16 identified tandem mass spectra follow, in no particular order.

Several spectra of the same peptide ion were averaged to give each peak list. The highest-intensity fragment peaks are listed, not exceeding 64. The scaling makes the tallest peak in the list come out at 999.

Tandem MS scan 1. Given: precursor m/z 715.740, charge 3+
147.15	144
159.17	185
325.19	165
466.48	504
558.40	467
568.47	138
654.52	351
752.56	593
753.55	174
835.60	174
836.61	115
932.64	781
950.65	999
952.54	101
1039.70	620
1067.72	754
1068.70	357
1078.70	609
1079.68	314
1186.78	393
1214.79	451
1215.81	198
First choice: RLVAGVGVESVFPLYSPNIK 0.90
Modifications: none; Matched intensity: 66%
Peak labels:
147.15 y1
466.48 y8²⁺
558.40 y5
568.47 a6
752.56 b8
753.55 b8 13C
950.65 b10-H2O
1067.72 b11
1068.70 b11 13C
1078.70 y9
1079.68 y9 13C
1214.79 b12
1215.81 b12 13C

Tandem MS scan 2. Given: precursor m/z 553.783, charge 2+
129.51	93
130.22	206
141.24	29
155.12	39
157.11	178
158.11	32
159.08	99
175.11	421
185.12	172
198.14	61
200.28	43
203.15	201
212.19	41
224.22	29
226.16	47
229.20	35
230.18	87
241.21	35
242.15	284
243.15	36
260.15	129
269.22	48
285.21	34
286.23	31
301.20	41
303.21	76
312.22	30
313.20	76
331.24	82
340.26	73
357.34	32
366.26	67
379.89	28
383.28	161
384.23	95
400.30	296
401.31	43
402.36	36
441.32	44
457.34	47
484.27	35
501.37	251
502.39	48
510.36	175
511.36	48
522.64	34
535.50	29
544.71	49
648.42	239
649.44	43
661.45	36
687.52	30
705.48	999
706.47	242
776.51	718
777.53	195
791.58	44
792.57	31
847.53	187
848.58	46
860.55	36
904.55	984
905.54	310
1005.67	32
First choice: TTGAAGFTPQR 0.99
Modifications: none; Matched intensity: 76%
Peak labels:
157.11 y1-H2O
175.11 y1 or a2
185.12 b2-H2O
203.15 b2
242.15 b3-H2O
260.15 b3
285.21 y2-H2O
313.20 b4-H2O
331.24 b4
383.28 y3-NH3
400.30 y3
401.31 y3 13C
441.32 b6-H2O
484.27 y4-NH3
501.37 y4
502.39 y4 13C
648.42 y5
649.44 y5 13C
687.52 y6-H2O
705.48 y6
706.47 y6 13C
776.51 y7
777.53 y7 13C
847.53 y8
848.58 y8 13C
904.55 y9
905.54 y9 13C
1005.67 y10

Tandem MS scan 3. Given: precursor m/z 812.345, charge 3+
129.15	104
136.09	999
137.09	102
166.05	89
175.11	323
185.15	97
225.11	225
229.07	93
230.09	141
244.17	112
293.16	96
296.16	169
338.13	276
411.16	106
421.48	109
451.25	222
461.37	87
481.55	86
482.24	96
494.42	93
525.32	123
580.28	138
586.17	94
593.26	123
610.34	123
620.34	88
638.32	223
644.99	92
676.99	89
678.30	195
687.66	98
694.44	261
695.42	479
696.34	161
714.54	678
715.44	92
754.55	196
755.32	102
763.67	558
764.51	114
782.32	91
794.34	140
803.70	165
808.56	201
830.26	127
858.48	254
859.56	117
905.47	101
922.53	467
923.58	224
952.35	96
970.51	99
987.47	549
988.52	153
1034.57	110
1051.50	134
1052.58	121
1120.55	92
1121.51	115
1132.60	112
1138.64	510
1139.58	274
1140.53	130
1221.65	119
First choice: SHADNLGYEYM[+15.9949]SENNNEIYR 0.99
Modifications: oxidation on M11; Matched intensity: 62%
Peak labels:
136.09 Imm-Y
175.11 y1
225.11 b2
296.16 b3
338.13 y2
411.16 b4
451.25 y3
494.42 b9²⁺
525.32 b5
580.28 y4
620.34 b6-H2O
638.32 b6
678.30 b7-NH3
694.44 y5
695.42 b7
696.34 b7 13C
808.56 y6
858.48 b8
859.56 b8 13C
905.47 y7-NH3
922.53 y7
923.58 y7 13C
970.51 b9-NH3
987.47 b9
988.52 b9 13C
1034.57 y8-NH3
1051.50 y8
1120.55 y9-H2O
1121.51 y9-NH3
1138.64 y9
1139.58 y9 13C

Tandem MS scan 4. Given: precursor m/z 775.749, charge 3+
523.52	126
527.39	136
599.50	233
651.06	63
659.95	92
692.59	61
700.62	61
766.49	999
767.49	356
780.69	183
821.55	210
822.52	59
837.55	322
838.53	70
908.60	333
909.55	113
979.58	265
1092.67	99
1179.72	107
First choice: RVSLTYTHSTSLAAAPAAAPPSR 0.90
Modifications: none; Matched intensity: 90%
Peak labels:
523.52 b9²⁺
527.39 y5
692.59 a6
700.62 b13-H2O²⁺
766.49 y8
767.49 y8 13C
780.69 b15²⁺
821.55 b7
822.52 b7 13C
837.55 y9
838.53 y9 13C
908.60 y10
909.55 y10 13C
979.58 y11
1092.67 y12
1179.72 y13

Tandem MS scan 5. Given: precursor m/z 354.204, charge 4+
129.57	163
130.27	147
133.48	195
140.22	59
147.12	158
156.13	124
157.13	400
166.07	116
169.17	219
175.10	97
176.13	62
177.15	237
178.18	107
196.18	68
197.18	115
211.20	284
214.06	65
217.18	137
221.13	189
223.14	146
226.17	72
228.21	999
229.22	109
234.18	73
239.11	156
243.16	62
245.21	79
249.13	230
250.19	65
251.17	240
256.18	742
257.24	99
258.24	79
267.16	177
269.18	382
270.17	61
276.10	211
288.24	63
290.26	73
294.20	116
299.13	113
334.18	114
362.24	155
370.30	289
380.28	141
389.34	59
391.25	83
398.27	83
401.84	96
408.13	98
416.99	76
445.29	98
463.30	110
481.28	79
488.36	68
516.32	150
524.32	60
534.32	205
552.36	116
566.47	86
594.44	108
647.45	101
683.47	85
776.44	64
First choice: RVPQLHTALEHI 0.99
Modifications: none; Matched intensity: 32%
Peak labels:
177.15 b3²⁺
228.21 a2
251.17 y2-H2O
256.18 b2
269.18 y2
398.27 y3
416.99 b7²⁺
463.30 b4-H2O
481.28 b4
594.44 b5
683.47 y6

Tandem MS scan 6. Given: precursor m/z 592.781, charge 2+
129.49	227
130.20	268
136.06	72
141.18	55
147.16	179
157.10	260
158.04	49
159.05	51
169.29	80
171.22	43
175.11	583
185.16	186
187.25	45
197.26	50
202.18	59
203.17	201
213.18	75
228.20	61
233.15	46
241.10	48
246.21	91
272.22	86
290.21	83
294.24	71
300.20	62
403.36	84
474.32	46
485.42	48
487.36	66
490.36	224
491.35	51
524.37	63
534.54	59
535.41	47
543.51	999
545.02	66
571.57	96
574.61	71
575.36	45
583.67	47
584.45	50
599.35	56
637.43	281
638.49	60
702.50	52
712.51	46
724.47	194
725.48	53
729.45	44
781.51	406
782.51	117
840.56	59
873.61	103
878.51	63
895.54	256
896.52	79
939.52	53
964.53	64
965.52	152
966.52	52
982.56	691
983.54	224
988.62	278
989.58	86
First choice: TTSNGSFSIDR 0.99
Modifications: none; Matched intensity: 46%
Peak labels:
175.11 a2 or y1
185.16 b2-H2O
203.17 b2
272.22 b3-H2O or y2-H2O
290.21 y2 or b3
403.36 y3
490.36 y4
491.35 y4 13C
637.43 y5
638.49 y5 13C
724.47 y6
725.48 y6 13C
781.51 y7
895.54 y8 or b9
964.53 y9-H2O
965.52 y9-NH3
966.52 y9-NH3 13C
982.56 y9
983.54 y9 13C

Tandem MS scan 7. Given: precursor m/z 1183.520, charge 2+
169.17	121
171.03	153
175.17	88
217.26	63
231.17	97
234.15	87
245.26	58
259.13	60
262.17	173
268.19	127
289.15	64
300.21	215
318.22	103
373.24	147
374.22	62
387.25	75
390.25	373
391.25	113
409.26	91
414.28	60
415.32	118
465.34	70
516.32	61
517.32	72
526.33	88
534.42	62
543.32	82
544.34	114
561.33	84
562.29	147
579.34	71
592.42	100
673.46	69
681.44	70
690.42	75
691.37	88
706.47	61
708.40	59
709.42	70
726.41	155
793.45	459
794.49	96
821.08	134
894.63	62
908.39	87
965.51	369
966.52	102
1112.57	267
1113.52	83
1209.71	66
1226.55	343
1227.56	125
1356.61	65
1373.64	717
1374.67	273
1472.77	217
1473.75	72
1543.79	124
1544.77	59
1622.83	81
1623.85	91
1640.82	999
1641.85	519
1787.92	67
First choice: STEFNFPAVFNFGDSNSDTGGR 0.99
Modifications: none; Matched intensity: 79%
Peak labels:
171.03 b2-H2O
175.17 y1
289.15 y3
300.21 b3-H2O
318.22 b3
373.24 y4-NH3
390.25 y4
391.25 y4 13C
465.34 b4
561.33 b5-H2O
562.29 b5-NH3
579.34 b5
592.42 y6
706.47 y7
708.40 b6-H2O
709.42 b6-NH3
726.41 b6
793.45 y8
794.49 y8 13C
821.08 y16²⁺
908.39 y9
965.51 y10
966.52 y10 13C
1112.57 y11
1113.52 y11 13C
1209.71 y12-NH3
1226.55 y12
1227.56 y12 13C
1356.61 y13-NH3
1373.64 y13
1374.67 y13 13C
1472.77 y14
1473.75 y14 13C
1543.79 y15
1544.77 y15 13C
1622.83 y16-H2O
1623.85 y16-NH3
1640.82 y16
1641.85 y16 13C
1787.92 y17

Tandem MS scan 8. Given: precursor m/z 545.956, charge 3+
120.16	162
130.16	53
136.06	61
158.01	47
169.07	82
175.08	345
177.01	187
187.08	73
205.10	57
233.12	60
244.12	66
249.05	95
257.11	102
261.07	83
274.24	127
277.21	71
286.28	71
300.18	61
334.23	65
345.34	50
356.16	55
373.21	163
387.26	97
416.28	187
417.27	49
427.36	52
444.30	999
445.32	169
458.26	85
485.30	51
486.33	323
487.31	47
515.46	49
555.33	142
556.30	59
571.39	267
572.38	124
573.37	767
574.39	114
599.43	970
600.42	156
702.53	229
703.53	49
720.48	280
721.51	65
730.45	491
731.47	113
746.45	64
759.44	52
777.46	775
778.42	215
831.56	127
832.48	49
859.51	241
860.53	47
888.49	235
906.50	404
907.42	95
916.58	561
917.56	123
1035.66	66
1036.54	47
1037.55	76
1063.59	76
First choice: TRDLLMEGFEGLVR 0.99
Modifications: none; Matched intensity: 80%
Peak labels:
120.16 Imm-F
175.08 y1
187.08 b3²⁺
274.24 y2
300.18 b5²⁺
345.34 a3
356.16 b3-NH3
373.21 b3
387.26 y3
427.36 y4-NH3
444.30 y4
445.32 y4 13C
486.33 b4
487.31 b4 13C
555.33 y5-H2O
556.30 y5-H2O 13C
571.39 a5
573.37 y5
574.39 y5 13C
599.43 b5
600.42 b5 13C
702.53 y6-H2O or a6
720.48 y6
721.51 y6 13C
730.45 b6
777.46 y7
778.42 y7 13C
859.51 b7
860.53 b7 13C
888.49 y8-H2O or a8
906.50 y8
907.42 y8 13C
916.58 b8
917.56 b8 13C
1037.55 y9
1063.59 b9

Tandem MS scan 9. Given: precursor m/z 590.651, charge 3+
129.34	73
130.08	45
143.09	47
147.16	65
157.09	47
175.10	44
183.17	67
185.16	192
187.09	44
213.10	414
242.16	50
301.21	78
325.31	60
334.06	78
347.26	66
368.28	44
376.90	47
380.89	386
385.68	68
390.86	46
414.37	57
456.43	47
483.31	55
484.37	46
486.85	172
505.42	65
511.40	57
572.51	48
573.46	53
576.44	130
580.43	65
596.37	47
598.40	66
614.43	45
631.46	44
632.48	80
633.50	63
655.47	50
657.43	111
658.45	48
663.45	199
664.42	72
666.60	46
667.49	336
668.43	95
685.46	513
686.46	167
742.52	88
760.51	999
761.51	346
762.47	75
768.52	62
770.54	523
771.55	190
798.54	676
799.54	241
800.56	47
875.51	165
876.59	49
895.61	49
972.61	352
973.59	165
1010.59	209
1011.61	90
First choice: SGRPISSLPDPSASASLK 0.99
Modifications: none; Matched intensity: 72%
Peak labels:
147.16 y1
301.21 b3
347.26 y3
380.89 y8²⁺
486.85 y10²⁺
505.42 y5
511.40 b5
576.44 y6
580.43 b6-H2O
598.40 b6
657.43 a7
663.45 y7
664.42 y7 13C
667.49 b7-H2O
685.46 b7
686.46 b7 13C
742.52 y8-H2O
760.51 y8
761.51 y8 13C
770.54 a8
798.54 b8
799.54 b8 13C
875.51 y9
876.59 y9 13C
895.61 b9
972.61 y10
973.59 y10 13C
1010.59 b10
1011.61 b10 13C

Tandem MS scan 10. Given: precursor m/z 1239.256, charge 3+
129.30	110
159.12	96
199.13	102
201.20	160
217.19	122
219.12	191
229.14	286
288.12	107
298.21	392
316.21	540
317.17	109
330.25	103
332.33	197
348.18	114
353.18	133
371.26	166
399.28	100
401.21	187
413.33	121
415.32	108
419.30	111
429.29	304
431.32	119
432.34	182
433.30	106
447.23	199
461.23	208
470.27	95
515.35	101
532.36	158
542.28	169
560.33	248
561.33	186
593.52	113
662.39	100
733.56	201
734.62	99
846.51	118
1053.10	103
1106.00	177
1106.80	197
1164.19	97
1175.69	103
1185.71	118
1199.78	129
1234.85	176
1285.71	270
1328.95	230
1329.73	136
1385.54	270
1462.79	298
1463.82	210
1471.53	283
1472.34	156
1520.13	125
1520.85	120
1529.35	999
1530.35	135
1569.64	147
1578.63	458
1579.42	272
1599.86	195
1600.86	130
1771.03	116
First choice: VESMIVN[+0.9840]GDLSTAADALEQ[+0.9840]GLHGTEAEEIATEWVK 0.99
Modifications: deamidation on N7 and deamidation on Q19; Matched intensity: 58%
Peak labels:
159.12 Imm-W
201.20 a2
229.14 b2
288.12 a3
298.21 b3-H2O
316.21 b3
330.25 b6²⁺
415.32 y3-NH3
429.29 b4-H2O
432.34 y3
447.23 b4
532.36 a5
542.28 b5-H2O
560.33 b5
561.33 y4
662.39 y5
733.56 y6
734.62 y6 13C
846.51 y7
1053.10 y30³⁺
1106.80 y20²⁺
1164.19 y21²⁺
1175.69 y10
1199.78 y22²⁺
1285.71 y24²⁺
1462.79 y13
1463.82 y13 13C
1529.35 y29²⁺
1578.63 b31²⁺ or y30²⁺
1599.86 y14
1600.86 y14 13C

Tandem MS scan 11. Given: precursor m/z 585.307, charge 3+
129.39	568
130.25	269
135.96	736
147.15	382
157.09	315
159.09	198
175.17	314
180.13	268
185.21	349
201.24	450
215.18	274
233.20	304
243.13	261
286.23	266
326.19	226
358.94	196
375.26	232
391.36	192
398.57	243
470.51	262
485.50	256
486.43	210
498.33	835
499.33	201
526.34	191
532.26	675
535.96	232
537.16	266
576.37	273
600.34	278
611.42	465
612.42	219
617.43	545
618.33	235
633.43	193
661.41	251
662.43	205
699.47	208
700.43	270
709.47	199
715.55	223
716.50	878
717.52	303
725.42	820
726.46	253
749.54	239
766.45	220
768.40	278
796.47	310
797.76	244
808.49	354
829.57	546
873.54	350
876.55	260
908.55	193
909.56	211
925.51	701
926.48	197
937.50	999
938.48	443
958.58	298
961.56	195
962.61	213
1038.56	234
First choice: REPDLNAELVNQVEK 0.99
Modifications: none; Matched intensity: 40%
Peak labels:
147.15 y1
286.23 b2
358.94 y6²⁺
375.26 y3
498.33 b4
499.33 b4 13C
600.34 y5-NH3
611.42 b5
612.42 b5 13C
617.43 y5
618.33 y5 13C
699.47 y6-NH3
716.50 y6
717.52 y6 13C
725.42 b6
726.46 b6 13C
796.47 b7
829.57 y7
925.51 b8
926.48 b8 13C
958.58 y8
1038.56 b9

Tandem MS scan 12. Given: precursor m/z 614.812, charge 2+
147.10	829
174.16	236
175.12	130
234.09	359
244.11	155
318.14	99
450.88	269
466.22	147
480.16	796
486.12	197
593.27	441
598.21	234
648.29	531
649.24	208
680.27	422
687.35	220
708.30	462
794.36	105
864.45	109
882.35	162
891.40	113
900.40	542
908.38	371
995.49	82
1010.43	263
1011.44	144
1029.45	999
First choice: SIGADHVIDSSK 0.98
Modifications: none; Matched intensity: 50%
Peak labels:
147.10 y1
234.09 y2
450.88 y8²⁺
486.12 y9²⁺
648.29 y6
649.24 y6 13C
680.27 b7
882.35 y8-H2O
891.40 b9-NH3
900.40 y8
908.38 b9
995.49 b10
1010.43 y10-H2O

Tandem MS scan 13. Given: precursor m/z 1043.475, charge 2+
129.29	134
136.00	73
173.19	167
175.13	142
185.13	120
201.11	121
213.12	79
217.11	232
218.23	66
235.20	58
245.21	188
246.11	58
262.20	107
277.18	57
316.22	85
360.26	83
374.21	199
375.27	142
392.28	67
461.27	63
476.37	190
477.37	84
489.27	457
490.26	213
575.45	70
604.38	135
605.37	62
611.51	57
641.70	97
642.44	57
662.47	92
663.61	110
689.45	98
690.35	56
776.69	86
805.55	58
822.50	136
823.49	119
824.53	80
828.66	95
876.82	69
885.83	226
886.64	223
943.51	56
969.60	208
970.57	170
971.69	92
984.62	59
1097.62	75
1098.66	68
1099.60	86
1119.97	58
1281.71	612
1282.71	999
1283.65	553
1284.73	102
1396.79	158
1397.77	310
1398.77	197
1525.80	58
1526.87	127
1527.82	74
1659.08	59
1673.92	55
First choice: SIDPFEDPSQ[+0.9840]FC[+57.0215]SVTLSR 0.99
Modifications: deamidation on Q10 and carbamidomethylation on C12; Matched intensity: 48%
Peak labels:
173.19 a2
175.13 y1
201.11 b2
245.21 y2-NH3
262.20 y2
316.22 b3
375.27 y3
476.37 y4
575.45 y5
662.47 y6
689.45 b6
690.35 b6 13C
805.55 y7-NH3
822.50 y7
828.66 y14-H2O²⁺
943.51 y16²⁺
969.60 y8
1099.60 b10-H2O
1282.71 y11
1283.65 y11 13C
1397.77 y12
1398.77 y12 13C
1526.87 y13
1527.82 y13 13C
1673.92 y14

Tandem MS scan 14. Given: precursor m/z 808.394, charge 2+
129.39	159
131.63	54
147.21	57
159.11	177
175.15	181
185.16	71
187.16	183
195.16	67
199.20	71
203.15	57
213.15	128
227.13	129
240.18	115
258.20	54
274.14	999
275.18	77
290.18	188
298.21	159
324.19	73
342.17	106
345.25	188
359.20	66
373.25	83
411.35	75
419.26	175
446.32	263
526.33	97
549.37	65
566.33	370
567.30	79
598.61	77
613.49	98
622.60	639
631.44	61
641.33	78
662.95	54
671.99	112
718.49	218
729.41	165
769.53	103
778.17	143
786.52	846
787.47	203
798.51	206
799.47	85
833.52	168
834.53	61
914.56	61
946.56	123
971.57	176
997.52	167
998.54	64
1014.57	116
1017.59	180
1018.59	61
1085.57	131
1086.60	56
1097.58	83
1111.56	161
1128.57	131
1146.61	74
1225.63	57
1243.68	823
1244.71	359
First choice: SADVPEALDSGKPSDK 0.99
Modifications: none; Matched intensity: 49%
Peak labels:
147.21 y1
159.11 b2
274.14 b3
345.25 a4
373.25 b4
446.32 y4
613.49 y6-H2O or y12-H2O²⁺
622.60 y12²⁺
631.44 y6
662.95 y13-H2O²⁺
671.99 y13²⁺
718.49 y7
729.41 y14²⁺
833.52 y8
834.53 y8 13C
946.56 y9
1014.57 a11
1017.59 y10
1018.59 y10 13C
1128.57 y11-H2O
1146.61 y11
1225.63 y12-H2O
1243.68 y12
1244.71 y12 13C

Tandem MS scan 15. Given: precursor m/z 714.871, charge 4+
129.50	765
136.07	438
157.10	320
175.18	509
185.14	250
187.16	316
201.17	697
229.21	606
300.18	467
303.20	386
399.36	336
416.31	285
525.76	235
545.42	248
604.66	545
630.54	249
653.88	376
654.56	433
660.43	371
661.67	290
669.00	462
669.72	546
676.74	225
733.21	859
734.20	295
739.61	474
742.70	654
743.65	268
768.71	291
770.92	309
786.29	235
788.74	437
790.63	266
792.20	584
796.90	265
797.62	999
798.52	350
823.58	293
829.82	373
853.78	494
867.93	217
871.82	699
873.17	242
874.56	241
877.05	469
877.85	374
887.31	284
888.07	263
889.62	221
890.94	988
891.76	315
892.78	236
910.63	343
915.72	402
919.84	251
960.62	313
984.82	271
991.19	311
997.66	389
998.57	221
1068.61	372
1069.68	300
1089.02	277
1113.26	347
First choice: VEAALASAARPFASADFLASLHDLAADR 0.90
Modifications: none; Matched intensity: 21%
Peak labels:
175.18 y1
201.17 a2
229.21 b2
300.18 b3
545.42 y5
660.43 y6
877.05 y26³⁺
910.63 y8 or y17²⁺
919.84 y27³⁺
997.66 y9
998.57 y9 13C
1068.61 y10
1069.68 y10 13C

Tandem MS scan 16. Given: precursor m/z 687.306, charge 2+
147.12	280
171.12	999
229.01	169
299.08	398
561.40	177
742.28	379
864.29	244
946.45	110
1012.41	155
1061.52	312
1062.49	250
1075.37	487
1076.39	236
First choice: VAQFADGM[+15.9949]FDEK 0.90
Modifications: oxidation on M8; Matched intensity: 66%
Peak labels:
147.12 y1
171.12 b2
299.08 b3
742.28 y6
1075.37 y9
1076.39 y9 13C

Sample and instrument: The origin of the sample is Zea mays. Fragmentation type: HCD. Fragments were measured at unit resolution, so match them within 0.5 m/z.